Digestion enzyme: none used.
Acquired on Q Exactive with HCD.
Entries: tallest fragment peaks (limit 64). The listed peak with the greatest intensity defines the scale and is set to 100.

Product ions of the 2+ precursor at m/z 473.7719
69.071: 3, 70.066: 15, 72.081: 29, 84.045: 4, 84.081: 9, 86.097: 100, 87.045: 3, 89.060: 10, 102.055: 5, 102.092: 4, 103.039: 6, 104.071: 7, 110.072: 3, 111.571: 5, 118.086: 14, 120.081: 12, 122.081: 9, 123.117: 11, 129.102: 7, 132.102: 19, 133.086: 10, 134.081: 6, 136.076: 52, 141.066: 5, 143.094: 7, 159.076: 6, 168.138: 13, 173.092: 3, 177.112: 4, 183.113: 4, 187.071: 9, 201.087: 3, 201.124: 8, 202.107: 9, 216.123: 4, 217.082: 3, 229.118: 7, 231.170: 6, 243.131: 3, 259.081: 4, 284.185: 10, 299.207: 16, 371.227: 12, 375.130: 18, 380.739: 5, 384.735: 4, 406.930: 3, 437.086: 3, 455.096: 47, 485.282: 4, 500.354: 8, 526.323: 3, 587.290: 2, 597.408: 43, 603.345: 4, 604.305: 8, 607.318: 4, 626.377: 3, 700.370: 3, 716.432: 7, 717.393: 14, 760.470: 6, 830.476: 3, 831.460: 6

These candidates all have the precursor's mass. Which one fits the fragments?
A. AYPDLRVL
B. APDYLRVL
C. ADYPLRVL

ADYPLRVL, choice C. The matched b and y ions number 3 for A, 3 for B and 8 for C.

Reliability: near certain
Marked peaks:
P immonium 70.066
V immonium 72.081
L/I immonium 86.097
y1 132.102
Y immonium 136.076
a2 159.076
b2 187.071
y2 231.170
y5++ 299.207
y6++ 380.739
y4 500.354
y5 597.408
y6 760.470